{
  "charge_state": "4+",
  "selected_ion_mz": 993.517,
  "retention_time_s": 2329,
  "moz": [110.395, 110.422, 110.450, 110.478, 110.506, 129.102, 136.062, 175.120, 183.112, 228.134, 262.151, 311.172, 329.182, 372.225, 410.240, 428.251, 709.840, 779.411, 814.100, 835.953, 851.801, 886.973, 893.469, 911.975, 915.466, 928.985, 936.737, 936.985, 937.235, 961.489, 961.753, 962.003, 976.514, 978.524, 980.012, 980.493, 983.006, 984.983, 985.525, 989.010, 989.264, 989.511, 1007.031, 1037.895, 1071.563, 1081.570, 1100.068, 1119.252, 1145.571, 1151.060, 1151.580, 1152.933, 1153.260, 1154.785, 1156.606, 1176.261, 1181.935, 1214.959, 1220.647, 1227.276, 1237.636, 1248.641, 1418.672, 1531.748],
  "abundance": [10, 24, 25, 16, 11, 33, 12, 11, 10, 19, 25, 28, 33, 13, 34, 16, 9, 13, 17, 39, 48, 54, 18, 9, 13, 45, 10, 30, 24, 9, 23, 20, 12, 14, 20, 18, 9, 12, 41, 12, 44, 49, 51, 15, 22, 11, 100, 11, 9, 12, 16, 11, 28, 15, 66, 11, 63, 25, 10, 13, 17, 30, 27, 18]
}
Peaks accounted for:
| m/z | ion |
|---|---|
| 175.120 | y(1) |
| 228.134 | b(3) |
| 262.151 | y(2) |
| 311.172 | b(4)-H2O |
| 329.182 | b(4) |
| 410.240 | b(5)-H2O |
| 428.251 | b(5) |
| 709.840 | b(15)(2+) |
| 779.411 | y(14)(2+) |
| 814.100 | y(23)(3+) |
| 835.953 | y(15)(2+) |
| 851.801 | y(24)(3+) |
| 886.973 | b(18)(2+) |
| 893.469 | y(16)(2+) |
| 915.466 | b(19)(2+) |
| 928.985 | y(17)(2+) |
| 936.737 | y(36)(4+) |
| 936.985 | y(36)(4+) isotope |
| 937.235 | y(36)(4+) 2nd isotope |
| 978.524 | y(18)(2+) |
| 980.012 | b(20)(2+) |
| 989.010 | precursor-H2O(4+) |
| 989.264 | precursor-NH3(4+) |
| 989.511 | precursor-NH3(4+) isotope |
| 1007.031 | y(19)(2+) |
| 1071.563 | y(20)(2+) |
| 1100.068 | y(21)(2+) |
| 1119.252 | y(32)(3+) |
| 1145.571 | b(12) |
| 1152.933 | y(33)(3+) |
| 1153.260 | y(33)(3+) isotope |
| 1156.606 | y(22)(2+) |
| 1181.935 | y(34)(3+) |
| 1214.959 | y(35)(3+) |
| 1220.647 | y(23)(2+) |
| 1248.641 | y(36)(3+) |
| 1418.672 | b(15) |
| 1531.748 | b(16) |
Peptide: GAVTVSTNMAGRGTDIKLGEGVADLGGLFVLGTERHESR
Confidence: confident, 99%
Calculated monoisotopic mass: 3970.0331 Da
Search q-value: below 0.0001
Protein: Protein translocase subunit SecA (secA, B2UPV6)
Residues: 671-709
Species: Akkermansia muciniphila
Residues the ladder does not order: G1-V3, N8-R12, G13-D15, G26-E37

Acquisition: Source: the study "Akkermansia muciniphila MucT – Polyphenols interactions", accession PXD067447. Sample source (organism): Akkermansia muciniphila ATCC BAA-835. Sample details: strain: MucT (ATCC BAA-835); material: cells; medium: basal medium; treatment: vehicle control; time: 21 h. Digestion protease: trypsin. For these measurements the instrument was Orbitrap Exploris 480 and fragmentation was done by HCD.